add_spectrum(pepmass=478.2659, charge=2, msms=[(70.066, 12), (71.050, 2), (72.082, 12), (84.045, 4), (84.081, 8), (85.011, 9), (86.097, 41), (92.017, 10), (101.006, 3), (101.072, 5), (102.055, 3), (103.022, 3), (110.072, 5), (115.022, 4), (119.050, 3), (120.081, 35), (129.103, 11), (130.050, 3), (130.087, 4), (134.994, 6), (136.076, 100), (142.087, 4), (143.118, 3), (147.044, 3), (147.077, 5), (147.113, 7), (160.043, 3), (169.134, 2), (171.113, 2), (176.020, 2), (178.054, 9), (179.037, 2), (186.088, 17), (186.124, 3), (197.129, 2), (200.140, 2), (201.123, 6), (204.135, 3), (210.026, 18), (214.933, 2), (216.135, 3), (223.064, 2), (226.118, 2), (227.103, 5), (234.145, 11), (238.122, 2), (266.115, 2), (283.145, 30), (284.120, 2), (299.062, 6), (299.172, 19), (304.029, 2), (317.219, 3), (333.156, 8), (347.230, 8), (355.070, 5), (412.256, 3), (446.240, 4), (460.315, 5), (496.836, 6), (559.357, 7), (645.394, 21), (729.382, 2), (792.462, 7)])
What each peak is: 84.045 = imm(Q-NH3), 84.081 = imm(K-NH3), 86.097 = imm(L/I), 101.072 = imm(Q), 120.081 = imm(F), 129.103 = y1-H2O, 130.087 = y1-NH3, 136.076 = imm(Y), 147.113 = y1, 186.088 = int. GQ, 201.123 = int. LS, 216.135 = y2-H2O, 234.145 = y2, 283.145 = a2, 299.172 = int. GQL, 333.156 = int. FGQ, 347.230 = y3, 412.256 = int. GQLL, 446.240 = int. FGQL, 460.315 = y4, 645.394 = y6, 792.462 = y7
Top hit: YFGQLLSK (very likely, 95%)
Elemental formula: C46H70N10O12
Precursor error: -0.2 ppm
Share of listed intensity explained: 65%
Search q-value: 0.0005
Species: Homo sapiens
Precursor neutral mass: 954.517 Da
Cleavage: one end was not made by the enzyme
Residues whose order the peaks leave open: G3-Q4

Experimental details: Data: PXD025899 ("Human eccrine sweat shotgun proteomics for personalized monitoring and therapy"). The analysed material came from Homo sapiens. Eccrine sweat from healthy adult volunteers, collected by a standardized pilocarpine iontophoresis method, was profiled by shotgun proteomics to build a deep reference sweat proteome. Individual samples were run in three series, each with a pooled sample analysed in narrow m/z ranges to build a library for match-between-runs. Inter-individual variability was related to sweat secretion parameters. Conditions of this sample: material: eccrine sweat; clinical group: healthy. Enzyme used for proteolysis: trypsin. Instrument | Q Exactive Plus. The software merged each recognised isotope cluster into one peak at charge 1.